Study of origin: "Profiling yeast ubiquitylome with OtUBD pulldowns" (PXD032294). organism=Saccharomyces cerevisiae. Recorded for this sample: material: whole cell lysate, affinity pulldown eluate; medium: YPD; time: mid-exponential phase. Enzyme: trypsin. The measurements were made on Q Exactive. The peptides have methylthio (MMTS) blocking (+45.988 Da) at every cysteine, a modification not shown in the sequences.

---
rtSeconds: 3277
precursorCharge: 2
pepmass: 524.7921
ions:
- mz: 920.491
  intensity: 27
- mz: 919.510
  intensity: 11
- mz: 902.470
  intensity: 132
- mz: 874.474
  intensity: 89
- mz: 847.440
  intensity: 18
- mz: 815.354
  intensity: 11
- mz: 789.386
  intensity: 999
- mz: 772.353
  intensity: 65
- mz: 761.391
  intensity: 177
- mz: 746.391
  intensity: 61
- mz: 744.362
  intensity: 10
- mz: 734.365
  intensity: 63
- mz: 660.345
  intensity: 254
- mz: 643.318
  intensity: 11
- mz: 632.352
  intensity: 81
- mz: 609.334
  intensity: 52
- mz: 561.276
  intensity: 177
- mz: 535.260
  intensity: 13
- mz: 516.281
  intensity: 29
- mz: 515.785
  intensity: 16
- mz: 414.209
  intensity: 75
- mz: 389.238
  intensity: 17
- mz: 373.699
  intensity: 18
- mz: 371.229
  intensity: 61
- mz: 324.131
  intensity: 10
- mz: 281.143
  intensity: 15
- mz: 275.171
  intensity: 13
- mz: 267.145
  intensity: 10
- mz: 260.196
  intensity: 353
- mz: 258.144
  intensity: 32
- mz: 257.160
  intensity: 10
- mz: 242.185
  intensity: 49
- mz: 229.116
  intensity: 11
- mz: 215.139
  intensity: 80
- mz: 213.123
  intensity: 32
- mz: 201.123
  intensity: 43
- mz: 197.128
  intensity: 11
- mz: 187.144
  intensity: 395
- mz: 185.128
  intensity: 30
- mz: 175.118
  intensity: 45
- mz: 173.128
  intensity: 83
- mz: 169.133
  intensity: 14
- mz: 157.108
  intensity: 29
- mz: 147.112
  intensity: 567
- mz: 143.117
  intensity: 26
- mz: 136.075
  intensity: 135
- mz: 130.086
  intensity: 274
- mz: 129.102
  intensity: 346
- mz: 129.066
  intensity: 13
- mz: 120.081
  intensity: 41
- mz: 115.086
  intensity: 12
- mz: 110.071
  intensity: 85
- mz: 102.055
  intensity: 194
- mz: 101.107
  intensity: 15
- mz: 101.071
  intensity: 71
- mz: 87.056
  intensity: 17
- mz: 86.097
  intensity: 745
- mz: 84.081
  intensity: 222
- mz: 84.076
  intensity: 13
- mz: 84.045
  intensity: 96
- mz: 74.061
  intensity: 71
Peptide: RQEFVEIK
Estimated confidence: 0.99
Mods: none; Molecular formula: C47H77N13O14; Calculated monoisotopic mass: 1047.5713 Da; Error: -1.6 ppm; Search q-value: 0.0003; From protein: Arrestin-related trafficking adapter 3 (ALY2, P47029); Stretches of unproven order: R1-E3
Identified fragments:
y1 147.11
y2 260.20
y3 389.24
b3 414.21
b4 561.28
b4^2 281.14
b5 660.35
b6 789.39
b7 902.47
y1-H2O 129.10
y1-NH3 130.09
y2-H2O 242.19
y3-H2O 371.23
b5-NH3 643.32
b6-NH3 772.35
a5 632.35
a6 761.39
a7 874.47
precursor-H2O^2 515.79
precursor-NH3^2 516.28
VE-CO internal 201.12
VE internal 229.12
imm. E-H2O 84.05
imm. K-NH3 84.08
imm. L/I 86.10
imm. Q 101.07
imm. K 101.11
imm. E 102.06
imm. F 120.08